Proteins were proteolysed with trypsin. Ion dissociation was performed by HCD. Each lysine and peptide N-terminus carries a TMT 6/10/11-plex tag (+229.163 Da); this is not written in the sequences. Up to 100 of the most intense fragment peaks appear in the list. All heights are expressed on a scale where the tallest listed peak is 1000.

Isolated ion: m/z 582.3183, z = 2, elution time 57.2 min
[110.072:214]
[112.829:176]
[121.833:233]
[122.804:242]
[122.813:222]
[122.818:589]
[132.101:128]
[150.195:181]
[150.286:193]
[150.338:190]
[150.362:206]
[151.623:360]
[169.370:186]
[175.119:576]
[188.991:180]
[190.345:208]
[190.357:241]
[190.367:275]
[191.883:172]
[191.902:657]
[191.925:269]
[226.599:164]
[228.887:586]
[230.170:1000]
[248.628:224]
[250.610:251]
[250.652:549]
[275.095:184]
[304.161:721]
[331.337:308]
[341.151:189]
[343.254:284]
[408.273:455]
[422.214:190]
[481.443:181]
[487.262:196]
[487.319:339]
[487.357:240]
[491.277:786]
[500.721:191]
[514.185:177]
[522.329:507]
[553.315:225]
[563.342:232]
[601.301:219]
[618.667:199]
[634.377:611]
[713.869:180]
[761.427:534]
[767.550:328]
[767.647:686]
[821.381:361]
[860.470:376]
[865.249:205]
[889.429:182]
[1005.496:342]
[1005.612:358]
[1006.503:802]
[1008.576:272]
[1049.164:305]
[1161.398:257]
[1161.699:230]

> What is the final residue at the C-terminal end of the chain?
The residue is arginine (R).

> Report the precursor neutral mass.
Subtract 1.00728 from the m/z and multiply the result by 2: 1162.622 Da.

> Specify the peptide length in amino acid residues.
Residues: 8.

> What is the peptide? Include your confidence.
* LGYAPEER [99%]

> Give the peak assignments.
175.12: y1, 230.17: cleaved tag, 304.16: y2, 343.25: b1, 563.34: b3, 601.30: y5, 634.38: b4, 821.38: y7, 860.47: b6